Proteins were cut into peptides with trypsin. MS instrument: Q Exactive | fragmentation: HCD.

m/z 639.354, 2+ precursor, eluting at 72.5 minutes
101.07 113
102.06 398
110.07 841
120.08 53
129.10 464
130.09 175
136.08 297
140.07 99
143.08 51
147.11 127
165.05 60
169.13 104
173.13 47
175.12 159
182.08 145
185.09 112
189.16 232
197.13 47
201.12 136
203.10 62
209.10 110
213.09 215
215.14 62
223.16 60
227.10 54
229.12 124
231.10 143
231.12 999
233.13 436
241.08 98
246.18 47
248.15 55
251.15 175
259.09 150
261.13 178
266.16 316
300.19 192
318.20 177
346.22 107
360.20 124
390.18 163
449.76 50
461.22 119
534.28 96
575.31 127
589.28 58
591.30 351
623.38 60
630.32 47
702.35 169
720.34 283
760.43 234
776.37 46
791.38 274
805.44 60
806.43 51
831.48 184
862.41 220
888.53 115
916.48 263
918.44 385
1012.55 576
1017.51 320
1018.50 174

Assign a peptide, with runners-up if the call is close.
{"KHPELLVAHAY": "99%"}

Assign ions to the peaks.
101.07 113 unknown
102.06 398 E immonium
110.07 841 H immonium
120.08 53 unknown
129.10 464 unknown
130.09 175 unknown
136.08 297 Y immonium
140.07 99 unknown
143.08 51 unknown
147.11 127 unknown
165.05 60 unknown
169.13 104 unknown
173.13 47 unknown
175.12 159 unknown
182.08 145 y1
185.09 112 unknown
189.16 232 unknown
197.13 47 unknown
201.12 136 unknown
203.10 62 unknown
209.10 110 unknown
213.09 215 unknown
215.14 62 unknown
223.16 60 unknown
227.10 54 unknown
229.12 124 unknown
231.10 143 unknown
231.12 999 unknown
233.13 436 unknown
241.08 98 unknown
246.18 47 unknown
248.15 55 b2-H2O
251.15 175 unknown
259.09 150 unknown
261.13 178 unknown
266.16 316 b2
300.19 192 unknown
318.20 177 unknown
346.22 107 unknown
360.20 124 unknown
390.18 163 y3
449.76 50 unknown
461.22 119 y4
534.28 96 unknown
575.31 127 y10²⁺
589.28 58 unknown
591.30 351 unknown
623.38 60 int(PELLVA)
630.32 47 unknown
702.35 169 unknown
720.34 283 unknown
760.43 234 unknown
776.37 46 unknown
791.38 274 unknown
805.44 60 unknown
806.43 51 unknown
831.48 184 unknown
862.41 220 unknown
888.53 115 b8
916.48 263 unknown
918.44 385 unknown
1012.55 576 y9
1017.51 320 unknown
1018.50 174 unknown

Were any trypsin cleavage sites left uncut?
Cleavage was missed after K1, for a total of 1.

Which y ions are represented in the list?
y1, y3, y4, y9 and y10.

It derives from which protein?
Heme oxygenase 1 (HMOX1, P14791, Gallus gallus), residues 127 to 137.